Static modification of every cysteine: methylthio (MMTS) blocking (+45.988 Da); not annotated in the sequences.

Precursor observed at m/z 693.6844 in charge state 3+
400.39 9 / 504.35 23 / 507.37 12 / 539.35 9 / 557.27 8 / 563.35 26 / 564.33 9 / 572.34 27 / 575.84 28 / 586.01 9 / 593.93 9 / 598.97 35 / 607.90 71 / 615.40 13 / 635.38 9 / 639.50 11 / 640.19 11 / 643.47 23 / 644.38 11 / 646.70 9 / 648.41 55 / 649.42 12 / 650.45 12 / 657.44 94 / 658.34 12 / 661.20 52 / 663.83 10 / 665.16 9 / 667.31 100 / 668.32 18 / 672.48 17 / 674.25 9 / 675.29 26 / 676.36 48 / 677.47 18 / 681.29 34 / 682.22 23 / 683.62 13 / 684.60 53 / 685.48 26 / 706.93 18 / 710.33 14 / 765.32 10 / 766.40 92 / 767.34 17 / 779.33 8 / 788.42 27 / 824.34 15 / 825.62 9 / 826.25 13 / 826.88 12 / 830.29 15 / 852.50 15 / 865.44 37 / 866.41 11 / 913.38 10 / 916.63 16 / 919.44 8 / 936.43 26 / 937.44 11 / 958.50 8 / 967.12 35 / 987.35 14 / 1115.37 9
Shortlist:
1) LEEREAGQTEAVVYQQTK	very strong
Calculated monoisotopic mass: 2078.0280 Da | Precursor error: +1.6 ppm | Matched intensity: 51% | Bond coverage: 10 of 17 | Observed mass: 2078.031 Da
Identified fragments:
400.39 9 unknown / 504.35 23 y4 / 507.37 12 unknown / 539.35 9 unknown / 557.27 8 unknown / 563.35 26 unknown / 564.33 9 unknown / 572.34 27 b10^2+ / 575.84 28 unknown / 586.01 9 unknown / 593.93 9 unknown / 598.97 35 b11-H2O^2+ / 607.90 71 b11^2+ / 615.40 13 unknown / 635.38 9 unknown / 639.50 11 unknown / 640.19 11 unknown / 643.47 23 unknown / 644.38 11 unknown / 646.70 9 unknown / 648.41 55 unknown / 649.42 12 unknown / 650.45 12 unknown / 657.44 94 b12^2+ / 658.34 12 unknown / 661.20 52 unknown / 663.83 10 unknown / 665.16 9 unknown / 667.31 100 y5 / 668.32 18 y5 iso1 / 672.48 17 unknown / 674.25 9 unknown / 675.29 26 unknown / 676.36 48 y12^2+ / 677.47 18 unknown / 681.29 34 unknown / 682.22 23 unknown / 683.62 13 unknown / 684.60 53 unknown / 685.48 26 unknown / 706.93 18 b13^2+ / 710.33 14 b6-H2O / 765.32 10 unknown / 766.40 92 y6 / 767.34 17 unknown / 779.33 8 unknown / 788.42 27 b14^2+ / 824.34 15 unknown / 825.62 9 unknown / 826.25 13 unknown / 826.88 12 unknown / 830.29 15 unknown / 852.50 15 b15^2+ / 865.44 37 y7 / 866.41 11 y7 iso1 / 913.38 10 b8 / 916.63 16 b16^2+ / 919.44 8 y8-NH3 or y16^2+ / 936.43 26 y8 / 937.44 11 y8 iso1 / 958.50 8 unknown / 967.12 35 b17^2+ / 987.35 14 unknown / 1115.37 9 unknown

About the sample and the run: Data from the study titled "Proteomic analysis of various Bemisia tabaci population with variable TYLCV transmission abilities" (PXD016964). Sample origin: Bemisia tabaci. Recorded for this sample: material: whole adult insects; medium: cotton seedlings. The sample was digested using trypsin. Instrument used: LTQ Orbitrap Velos. Fragment tolerance: 0.5 m/z.